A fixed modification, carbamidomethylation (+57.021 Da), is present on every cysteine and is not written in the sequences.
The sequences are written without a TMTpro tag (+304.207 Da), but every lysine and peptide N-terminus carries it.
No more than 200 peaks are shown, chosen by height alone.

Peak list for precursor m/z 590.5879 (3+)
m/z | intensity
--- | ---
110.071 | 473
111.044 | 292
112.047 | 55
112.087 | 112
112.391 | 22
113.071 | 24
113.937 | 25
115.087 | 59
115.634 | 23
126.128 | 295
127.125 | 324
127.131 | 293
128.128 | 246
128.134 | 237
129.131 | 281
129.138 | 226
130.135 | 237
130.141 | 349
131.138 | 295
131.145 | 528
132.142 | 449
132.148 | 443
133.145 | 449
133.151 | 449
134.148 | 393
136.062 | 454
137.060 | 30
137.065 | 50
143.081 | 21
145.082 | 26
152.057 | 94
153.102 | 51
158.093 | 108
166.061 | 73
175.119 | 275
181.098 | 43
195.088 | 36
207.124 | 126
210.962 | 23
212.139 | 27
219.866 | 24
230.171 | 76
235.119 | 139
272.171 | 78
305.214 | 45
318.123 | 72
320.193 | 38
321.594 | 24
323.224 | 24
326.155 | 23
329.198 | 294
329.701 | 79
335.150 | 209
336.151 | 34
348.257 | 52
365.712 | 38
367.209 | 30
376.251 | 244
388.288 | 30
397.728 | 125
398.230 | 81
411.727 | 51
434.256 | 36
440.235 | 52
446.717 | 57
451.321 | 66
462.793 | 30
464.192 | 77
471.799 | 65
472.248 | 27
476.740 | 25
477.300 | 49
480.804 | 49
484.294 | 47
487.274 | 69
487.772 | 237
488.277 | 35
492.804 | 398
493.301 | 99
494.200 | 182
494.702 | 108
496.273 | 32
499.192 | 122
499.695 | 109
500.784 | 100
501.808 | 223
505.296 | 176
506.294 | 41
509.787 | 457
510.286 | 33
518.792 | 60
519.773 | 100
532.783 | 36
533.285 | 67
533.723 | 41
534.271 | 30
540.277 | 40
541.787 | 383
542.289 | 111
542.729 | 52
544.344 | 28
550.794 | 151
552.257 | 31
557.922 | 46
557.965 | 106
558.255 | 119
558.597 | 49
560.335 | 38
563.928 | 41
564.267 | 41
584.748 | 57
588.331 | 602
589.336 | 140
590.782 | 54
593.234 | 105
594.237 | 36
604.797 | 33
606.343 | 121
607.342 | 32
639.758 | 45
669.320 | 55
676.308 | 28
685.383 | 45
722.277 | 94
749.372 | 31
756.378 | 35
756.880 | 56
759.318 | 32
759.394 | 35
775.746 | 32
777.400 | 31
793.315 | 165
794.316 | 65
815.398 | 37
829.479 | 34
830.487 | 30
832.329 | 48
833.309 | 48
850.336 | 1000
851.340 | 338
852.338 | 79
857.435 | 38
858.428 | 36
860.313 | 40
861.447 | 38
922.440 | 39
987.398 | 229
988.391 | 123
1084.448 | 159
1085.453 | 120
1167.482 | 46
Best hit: AET(+79.97)PHGAEEECR
Assignment confidence: firm, 99%
Theoretical neutral mass: 1768.7412 Da
Matched intensity: 62%
Cleavages seen: 11 of 11
Organism: Homo sapiens
Precursor neutral mass: 1768.742 Da
Order not fixed by the main ion series: none
Peak identities: 850.336 y_7, 588.331 b_3-H3PO4, 131.145 reporter, 110.071 imm. H, 133.151 reporter, 132.142 reporter, 133.145 reporter, 132.148 reporter, 134.148 reporter, 130.141 reporter, 851.340 y_7 iso1, 127.125 reporter, 126.128 reporter, 131.138 reporter, 127.131 reporter, 129.131 reporter, 175.119 y_1, 128.128 reporter, 376.251 b_1, 130.135 reporter, 128.134 reporter, 987.398 y_8, 129.138 reporter, 335.150 y_2, 494.200 y_8++, 505.296 b_2, 793.315 y_6, 1084.448 y_9, 589.336 b_3-H3PO4 iso1, 235.119 PH internal, 207.124 PH-CO internal, 1085.453 y_9 iso1, 112.087 imm. R-NH3, 158.093 y_1-NH3, 494.702 y_8++ iso1, 593.234 y_4, 722.277 y_5, 852.338 y_7 iso2, 464.192 y_3, 318.123 y_2-NH3, 794.316 y_6 iso1, 669.320 b_10-H3PO4++, 348.257 a_1, 440.235 b_6-H3PO4++, 542.729 y_9++, 411.727 b_5-H3PO4++, 477.300 a_2, 833.309 y_7-NH3, 832.329 y_7-H2O, 1167.482 y_10-H3PO4, 685.383 b_4-H3PO4, 305.214 intact tag, 506.294 b_2 iso1, 533.723 y_9-H2O++, 540.277 b_8-H3PO4++, 195.088 HG internal, 594.237 y_4 iso1, 336.151 y_2 iso1, 604.797 b_9-H3PO4++

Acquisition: This one is from Homo sapiens. Sample details: strain: HEC-50B; material: cells; time: 12 days culture; extract: phosphopeptides (Fe-NTA enrichment); mixed conditions: wild type and MAPK14 knockout, 2D monolayer and 3D spheroid; fraction: 1. The protein sample was treated with trypsin for digestion. Mass spectrometer: Orbitrap Exploris 480. Fragmentation method: HCD.